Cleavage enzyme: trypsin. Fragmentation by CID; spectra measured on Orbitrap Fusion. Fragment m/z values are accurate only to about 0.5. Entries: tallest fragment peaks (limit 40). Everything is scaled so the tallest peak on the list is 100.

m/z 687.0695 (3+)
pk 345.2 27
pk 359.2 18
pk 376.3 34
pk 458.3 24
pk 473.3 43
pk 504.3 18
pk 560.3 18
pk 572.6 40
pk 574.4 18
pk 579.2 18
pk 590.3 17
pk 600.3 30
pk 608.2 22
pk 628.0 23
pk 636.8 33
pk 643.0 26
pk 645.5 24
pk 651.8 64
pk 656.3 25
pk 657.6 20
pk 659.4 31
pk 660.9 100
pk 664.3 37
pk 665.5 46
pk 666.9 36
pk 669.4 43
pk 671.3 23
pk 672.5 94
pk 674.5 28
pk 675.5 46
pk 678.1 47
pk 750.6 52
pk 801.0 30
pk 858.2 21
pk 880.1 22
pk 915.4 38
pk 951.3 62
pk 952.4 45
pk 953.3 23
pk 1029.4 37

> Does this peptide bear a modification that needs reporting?
Modified: yes (a TMT 6/10/11-plex tag on the N-terminus and a TMT 6/10/11-plex tag on K13).

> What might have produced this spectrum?
[TMT6plex]-VTELEDEVRNLRK[TMT6plex], high

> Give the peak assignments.
- y1, 376.3
- y3, 645.5
- y5, 915.4
- y5^2, 458.3
- b4, 672.5
- y1-17, 359.2
- b8^2 or y7^2, 572.6

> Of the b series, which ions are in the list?
b4.

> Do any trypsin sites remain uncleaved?
2 in total, after R9 and R12.

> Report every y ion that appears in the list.
y1, y3 and y5.

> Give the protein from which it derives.
WD repeat-containing protein 18 (WDR18, Q9BV38), residues 402 to 414.